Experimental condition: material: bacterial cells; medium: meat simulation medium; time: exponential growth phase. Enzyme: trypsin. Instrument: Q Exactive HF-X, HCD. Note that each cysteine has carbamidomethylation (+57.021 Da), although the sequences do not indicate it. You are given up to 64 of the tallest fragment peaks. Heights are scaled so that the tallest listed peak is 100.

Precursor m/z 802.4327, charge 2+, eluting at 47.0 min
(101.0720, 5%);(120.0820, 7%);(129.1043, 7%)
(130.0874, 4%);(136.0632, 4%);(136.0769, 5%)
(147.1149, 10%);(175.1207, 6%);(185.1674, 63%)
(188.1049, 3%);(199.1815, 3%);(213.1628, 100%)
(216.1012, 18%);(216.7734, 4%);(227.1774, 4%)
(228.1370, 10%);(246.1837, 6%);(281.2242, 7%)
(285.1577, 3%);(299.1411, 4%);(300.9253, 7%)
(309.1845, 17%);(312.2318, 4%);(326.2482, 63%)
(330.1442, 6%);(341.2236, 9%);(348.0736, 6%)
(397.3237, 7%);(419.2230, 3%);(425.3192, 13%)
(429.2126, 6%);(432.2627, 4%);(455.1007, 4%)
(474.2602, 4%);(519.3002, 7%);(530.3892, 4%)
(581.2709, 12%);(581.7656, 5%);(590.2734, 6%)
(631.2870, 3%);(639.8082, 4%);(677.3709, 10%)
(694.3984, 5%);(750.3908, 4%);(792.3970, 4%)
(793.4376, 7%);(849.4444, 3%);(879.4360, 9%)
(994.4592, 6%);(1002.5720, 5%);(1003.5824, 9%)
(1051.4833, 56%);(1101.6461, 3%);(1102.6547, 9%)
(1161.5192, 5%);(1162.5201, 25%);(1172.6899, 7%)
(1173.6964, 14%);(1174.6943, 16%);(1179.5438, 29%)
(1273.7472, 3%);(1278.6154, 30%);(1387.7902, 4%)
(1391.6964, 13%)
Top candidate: VIIVQGDSDSASWVK
ID confidence: almost certain, 99%
Chemical formula: C71H114N18O24
Monoisotopic mass: 1602.8253 Da
Error: +15.9 ppm
Protein match: Uncharacterized protein (CNY62_07310, A0A1D2LG39)
Position in protein: 110-124
Taxon: Brochothrix thermosphacta
Observed mass: 1602.851 Da
Order not shown by the fragments: V1-I2, S10-A11
Assignments: 147.1149 [y1]; 246.1837 [y2]; 432.2627 [y3]; 519.3002 [y4]; 677.3709 [y6]; 792.3970 [y7]; 879.4360 [y8]; 994.4592 [y9]; 1051.4833 [y10]; 1179.5438 [y11]; 590.2734 [y11++]; 1278.6154 [y12]; 639.8082 [y12++]; 1391.6964 [y13]; 213.1628 [b2]; 326.2482 [b3]; 425.3192 [b4]; 129.1043 [y1-H2O]; 130.0874 [y1-NH3]; 1161.5192 [y11-H2O]; 1162.5201 [y11-NH3]; 581.2709 [y11-H2O++]; 581.7656 [y11-NH3++]; 185.1674 [a2]; 397.3237 [a4]; 199.1815 [internal II-CO]; 227.1774 [internal II]; 228.1370 [internal VQ]; 285.1577 [internal VQG]; 341.2236 [internal IVQ]; 101.0720 [imm(Q)]